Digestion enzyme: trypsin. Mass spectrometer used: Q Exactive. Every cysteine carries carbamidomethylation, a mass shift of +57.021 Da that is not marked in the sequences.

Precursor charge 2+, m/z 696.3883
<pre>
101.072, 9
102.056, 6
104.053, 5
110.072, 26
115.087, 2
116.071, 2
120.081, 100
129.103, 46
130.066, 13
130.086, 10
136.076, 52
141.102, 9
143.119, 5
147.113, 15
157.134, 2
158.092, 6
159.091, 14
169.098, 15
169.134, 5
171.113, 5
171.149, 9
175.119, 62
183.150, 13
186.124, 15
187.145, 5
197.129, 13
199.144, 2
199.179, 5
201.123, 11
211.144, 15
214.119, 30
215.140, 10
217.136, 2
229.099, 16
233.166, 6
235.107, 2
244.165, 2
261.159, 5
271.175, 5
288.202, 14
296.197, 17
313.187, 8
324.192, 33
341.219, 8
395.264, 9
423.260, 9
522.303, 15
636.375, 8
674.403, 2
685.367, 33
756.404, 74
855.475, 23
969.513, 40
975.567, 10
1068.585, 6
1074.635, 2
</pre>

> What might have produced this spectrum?
(-17.03)-QLVVNVAYSFLR
How sure: confident, 99%

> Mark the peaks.
101.072 is immonium Q, 120.081 is immonium F, 136.076 is immonium Y, 143.119 is internal-VA-CO, 158.092 is y1-NH3, 171.113 is internal-VA, 171.149 is internal-VV-CO, 175.119 is y1, 186.124 is internal-VN-CO, 197.129 is a2, 199.144 is internal-VV, 214.119 is internal-VN, 233.166 is internal-FL-CO, 235.107 is internal-AY, 261.159 is internal-FL, 271.175 is y2-NH3, 288.202 is y2, 296.197 is a3, 313.187 is internal-VVN, 324.192 is b3, 395.264 is a4, 423.260 is b4, 522.303 is y4, 636.375 is b6, 685.367 is y5, 756.404 is y6, 855.475 is y7, 969.513 is y8, 1068.585 is y9

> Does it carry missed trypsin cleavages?
It has none.

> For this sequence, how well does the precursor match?
Expected m/z 696.3877; deviation +0.8 ppm.

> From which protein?
Potassium transporter 3 (POT3, Q9FE38), residues 738 to 749; it is shared, with other genes numbering 1.